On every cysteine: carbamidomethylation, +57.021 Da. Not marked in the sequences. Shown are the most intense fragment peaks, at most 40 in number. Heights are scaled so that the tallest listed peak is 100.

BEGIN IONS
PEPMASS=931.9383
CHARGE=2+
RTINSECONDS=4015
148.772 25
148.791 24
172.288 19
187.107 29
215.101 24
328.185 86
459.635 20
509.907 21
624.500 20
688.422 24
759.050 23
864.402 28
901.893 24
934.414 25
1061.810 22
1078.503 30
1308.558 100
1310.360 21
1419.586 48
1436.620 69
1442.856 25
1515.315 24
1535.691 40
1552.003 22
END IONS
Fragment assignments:
| m/z | ion |
|---|---|
| 864.40 | y7 |
| 1078.50 | y9 |
| 1308.56 | y11 |
| 1436.62 | y12 |
| 1535.69 | y13 |
| 215.10 | b2 |
| 328.19 | b3 |
| 1419.59 | y12-NH3 |
| 187.11 | a2 |
Candidate: DVIVQDDDVDCTLVEK (high)
Elemental formula: C77H127N19O32S
Theoretical neutral mass: 1861.8615 Da
Precursor mass error: +0.3 ppm
Share of listed intensity explained: 57%
Bonds covered: 6 of 15
Taxon: Homo sapiens

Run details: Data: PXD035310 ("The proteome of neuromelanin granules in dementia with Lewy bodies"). Material from Homo sapiens was analysed. Digestion enzyme: trypsin. Recorded with HCD fragmentation (instrument: Orbitrap Fusion Lumos).